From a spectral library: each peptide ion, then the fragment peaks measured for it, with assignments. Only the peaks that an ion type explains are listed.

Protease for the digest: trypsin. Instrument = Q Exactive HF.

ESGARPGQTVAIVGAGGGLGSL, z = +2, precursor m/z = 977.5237
132.102: 279 "y1"
143.118: 164 "int VA-CO"
145.061: 212 "int SG"
171.113: 354 "int VA"
201.124: 364 "y2-H2O"
219.133: 382 "y2"
228.135: 279 "int VGA"
243.108: 257 "int GAGG"
258.144: 483 "y3-H2O"
276.156: 209 "y3"
283.142: 174 "int PGQ"
285.156: 278 "int VGAG"
315.166: 164 "int GLGS"
428.251: 172 "y5-H2O"
485.275: 164 "y6-H2O"
501.242: 613 "b5"
527.768: 255 "b11 2+"
542.295: 164 "y7-H2O"
560.304: 163 "y7"
584.315: 227 "b12 2+"
769.426: 193 "y10-H2O"
783.374: 169 "b8"
787.430: 190 "y10"
884.420: 188 "b9"
983.485: 420 "b10"
1026.531: 297 "a11"
1036.497: 180 "b11-H2O"
1054.528: 984 "b11"
1139.618: 922 "a12"
1167.603: 1000 "b12"
1238.685: 944 "a13"
1266.684: 967 "b13"
1323.700: 413 "b14"
1366.750: 592 "a15"
1394.727: 317 "b15"
1508.768: 269 "b17"
1565.787: 289 "b18"
Probability correct: 0.99